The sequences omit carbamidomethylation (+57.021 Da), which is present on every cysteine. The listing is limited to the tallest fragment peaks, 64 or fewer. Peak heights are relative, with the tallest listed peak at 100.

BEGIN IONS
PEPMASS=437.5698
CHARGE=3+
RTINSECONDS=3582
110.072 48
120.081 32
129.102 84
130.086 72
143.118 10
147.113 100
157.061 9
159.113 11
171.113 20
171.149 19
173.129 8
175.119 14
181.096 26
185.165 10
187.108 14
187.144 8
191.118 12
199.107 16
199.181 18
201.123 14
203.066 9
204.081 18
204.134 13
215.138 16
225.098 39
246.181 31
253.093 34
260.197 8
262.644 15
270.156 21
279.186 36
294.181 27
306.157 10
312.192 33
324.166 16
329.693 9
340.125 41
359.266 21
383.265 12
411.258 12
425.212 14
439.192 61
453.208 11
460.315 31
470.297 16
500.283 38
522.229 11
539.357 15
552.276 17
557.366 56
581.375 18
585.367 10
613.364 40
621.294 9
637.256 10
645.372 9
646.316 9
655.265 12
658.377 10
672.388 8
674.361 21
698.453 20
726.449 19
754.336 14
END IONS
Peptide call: VSHDISDPTLVK [0.99]
Modifications: none
Formula: C57H95N15O20
Precursor mass error: -0.2 ppm
Intensity explained: 54%
Bond coverage: 10 of 11
Organism: Glycine max
Order not shown by the fragments: V1-S2
Annotation: 110.072 is H immonium, 129.102 is y1-H2O+, 130.086 is y1-NH3+, 147.113 is y1+, 159.113 is a2+, 187.108 is b2+, 246.181 is y2+, 279.186 is y5++, 294.181 is int(PTL-H2O), 306.157 is b3-H2O+, 312.192 is int(PTL), 324.166 is b3+, 340.125 is int(SHD), 359.266 is y3+, 411.258 is int(PTLV), 439.192 is b4+, 453.208 is int(SHDI), 460.315 is y4+, 539.357 is y5-H2O+, 552.276 is b5+, 557.366 is y5+, 621.294 is b6-H2O+, 672.388 is y6+, 754.336 is b7+

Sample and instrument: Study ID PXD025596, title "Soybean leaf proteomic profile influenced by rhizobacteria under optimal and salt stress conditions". Species of origin: Glycine max. Recorded for this sample: material: leaf; setting: growth chamber, vermiculite; time: 28 days after planting. Peptides were generated by digestion with trypsin. Data acquired on Q Exactive HF.